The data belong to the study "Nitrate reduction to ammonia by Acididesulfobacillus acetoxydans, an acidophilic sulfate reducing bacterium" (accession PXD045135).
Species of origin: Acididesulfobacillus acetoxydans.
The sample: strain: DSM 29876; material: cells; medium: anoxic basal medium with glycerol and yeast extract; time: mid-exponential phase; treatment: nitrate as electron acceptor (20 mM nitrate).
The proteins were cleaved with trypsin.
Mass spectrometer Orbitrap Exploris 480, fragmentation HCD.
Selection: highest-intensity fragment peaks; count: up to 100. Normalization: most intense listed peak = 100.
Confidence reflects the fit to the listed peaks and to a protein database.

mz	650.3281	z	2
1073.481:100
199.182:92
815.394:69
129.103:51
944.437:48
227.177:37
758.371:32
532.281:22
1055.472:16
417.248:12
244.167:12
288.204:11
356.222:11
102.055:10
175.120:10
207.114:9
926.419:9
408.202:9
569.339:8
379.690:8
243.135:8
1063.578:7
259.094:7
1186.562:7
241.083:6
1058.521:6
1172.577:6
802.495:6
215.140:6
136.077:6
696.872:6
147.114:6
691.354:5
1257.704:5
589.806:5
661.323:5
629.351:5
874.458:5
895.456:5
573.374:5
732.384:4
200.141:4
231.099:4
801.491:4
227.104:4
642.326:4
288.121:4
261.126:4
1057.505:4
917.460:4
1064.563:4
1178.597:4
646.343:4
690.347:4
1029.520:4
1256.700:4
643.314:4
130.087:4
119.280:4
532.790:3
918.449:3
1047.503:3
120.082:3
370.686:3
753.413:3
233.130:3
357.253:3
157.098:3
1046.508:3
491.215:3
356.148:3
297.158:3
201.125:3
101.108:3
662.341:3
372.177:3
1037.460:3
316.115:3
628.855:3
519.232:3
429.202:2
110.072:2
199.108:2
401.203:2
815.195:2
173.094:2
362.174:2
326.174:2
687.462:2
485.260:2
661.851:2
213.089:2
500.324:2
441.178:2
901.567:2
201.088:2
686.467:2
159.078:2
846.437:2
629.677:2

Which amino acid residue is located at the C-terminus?
Arginine, R.

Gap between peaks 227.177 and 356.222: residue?
The match is glutamate (E): gap 129.045, residue mass 129.043.

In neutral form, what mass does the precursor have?
A neutral mass of 1298.642 Da follows from (m/z − 1.00728) × 2.

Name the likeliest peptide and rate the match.
1. LIEEGPEDELR: 0.99

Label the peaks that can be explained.
175.12 -> y1; 288.20 -> y2; 417.25 -> y3; 661.32 -> y5; 758.37 -> y6; 379.69 -> y6(2+); 815.39 -> y7; 408.20 -> y7(2+); 944.44 -> y8; 1073.48 -> y9; 1186.56 -> y10; 227.18 -> b2; 356.22 -> b3; 485.26 -> b4; 643.31 -> y5-H2O; 370.69 -> y6-H2O(2+); 926.42 -> y8-H2O; 1055.47 -> y9-H2O; 199.18 -> a2; 199.11 -> int PE-CO; 215.14 -> int IE-CO; 227.10 -> int PE; 231.10 -> int EE-CO; 241.08 -> int EE-H2O; 243.14 -> int IE; 259.09 -> int EE; 316.12 -> int EEG; 372.18 -> int IEE; 429.20 -> int IEEG; 102.06 -> imm E
Probably co-isolated: KNYYYPDLPK/2 at m/z 650.84, with 147.11 -> y1; 244.17 -> y2; 357.25 -> y3; 895.46 -> y7; 1057.51 -> b8; 1058.52 -> y8